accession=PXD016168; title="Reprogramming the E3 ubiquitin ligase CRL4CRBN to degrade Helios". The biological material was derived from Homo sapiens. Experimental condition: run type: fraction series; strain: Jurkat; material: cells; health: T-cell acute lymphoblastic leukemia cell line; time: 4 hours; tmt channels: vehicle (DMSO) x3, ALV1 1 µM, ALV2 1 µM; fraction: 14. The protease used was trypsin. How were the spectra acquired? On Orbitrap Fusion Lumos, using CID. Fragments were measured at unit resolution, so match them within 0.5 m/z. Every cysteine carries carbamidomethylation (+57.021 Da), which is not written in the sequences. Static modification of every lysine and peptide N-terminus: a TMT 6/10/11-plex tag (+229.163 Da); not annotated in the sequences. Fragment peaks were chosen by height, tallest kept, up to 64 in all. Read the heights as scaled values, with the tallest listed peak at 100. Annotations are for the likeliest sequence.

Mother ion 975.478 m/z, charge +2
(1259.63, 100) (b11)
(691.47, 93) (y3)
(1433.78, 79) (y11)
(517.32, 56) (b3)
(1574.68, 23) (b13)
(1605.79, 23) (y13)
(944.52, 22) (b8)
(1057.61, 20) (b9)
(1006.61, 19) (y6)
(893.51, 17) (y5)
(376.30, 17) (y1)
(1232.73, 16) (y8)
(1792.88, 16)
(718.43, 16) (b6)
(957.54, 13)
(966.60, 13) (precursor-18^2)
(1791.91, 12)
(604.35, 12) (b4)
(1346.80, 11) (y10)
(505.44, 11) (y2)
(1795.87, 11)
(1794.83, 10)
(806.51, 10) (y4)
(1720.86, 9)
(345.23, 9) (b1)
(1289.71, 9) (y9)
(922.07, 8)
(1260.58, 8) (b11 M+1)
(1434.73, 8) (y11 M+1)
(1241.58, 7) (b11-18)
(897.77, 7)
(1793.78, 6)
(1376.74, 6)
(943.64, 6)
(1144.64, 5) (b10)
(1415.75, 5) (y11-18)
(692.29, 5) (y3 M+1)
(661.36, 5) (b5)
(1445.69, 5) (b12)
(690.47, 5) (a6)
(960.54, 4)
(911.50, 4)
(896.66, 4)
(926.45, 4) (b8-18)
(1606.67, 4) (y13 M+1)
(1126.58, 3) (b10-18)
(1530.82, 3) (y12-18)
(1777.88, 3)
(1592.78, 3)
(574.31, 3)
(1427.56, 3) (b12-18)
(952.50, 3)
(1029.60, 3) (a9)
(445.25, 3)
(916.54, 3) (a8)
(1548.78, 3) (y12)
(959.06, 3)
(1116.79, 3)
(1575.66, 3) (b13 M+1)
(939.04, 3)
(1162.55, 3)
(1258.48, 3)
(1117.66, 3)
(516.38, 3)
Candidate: DGDSGGPELSDWEK
Reliability: secure, 99%
Alternatives: none
Modified residues: only the fixed ones | Intensity explained: 81% | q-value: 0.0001 | Protein's organism: Homo sapiens | Measured neutral mass: 1948.941 Da | Residues the ladder does not order: P7-E8